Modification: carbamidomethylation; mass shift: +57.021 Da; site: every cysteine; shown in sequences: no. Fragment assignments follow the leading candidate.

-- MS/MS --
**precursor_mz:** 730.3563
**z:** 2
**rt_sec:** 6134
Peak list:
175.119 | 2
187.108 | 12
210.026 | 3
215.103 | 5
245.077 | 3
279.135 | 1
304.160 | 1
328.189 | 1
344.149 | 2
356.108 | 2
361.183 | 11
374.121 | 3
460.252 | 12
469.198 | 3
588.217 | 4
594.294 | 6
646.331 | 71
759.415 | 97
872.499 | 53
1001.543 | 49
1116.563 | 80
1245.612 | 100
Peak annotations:
- y1, 175.119
- y2, 304.160
- y3, 361.183
- y4, 460.252
- y5, 646.331
- y6, 759.415
- y7, 872.499
- y8, 1001.543
- y9, 1116.563
- y10, 1245.612
- b2, 215.103
- b3, 344.149
- b5, 588.217
- a2, 187.108
- internal ED, 245.077
- internal EDE-H2O, 356.108
- internal EDE, 374.121
Rank 1: DVEDEILWVGER (confidence 99%)
Chemical formula: C64H98N16O23 | Precursor error: -0.7 ppm | Intensity explained: 97% | Organism: Homo sapiens | Residues the ladder does not order: D1-V2

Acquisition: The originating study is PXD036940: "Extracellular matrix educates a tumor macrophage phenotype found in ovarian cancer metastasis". Taxon: Homo sapiens. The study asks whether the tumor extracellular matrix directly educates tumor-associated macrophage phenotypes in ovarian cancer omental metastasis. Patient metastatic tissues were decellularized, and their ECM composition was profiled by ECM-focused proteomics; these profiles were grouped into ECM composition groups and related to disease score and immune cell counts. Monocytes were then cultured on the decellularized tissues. Digestion enzyme: trypsin. Spectrometer: Q Exactive.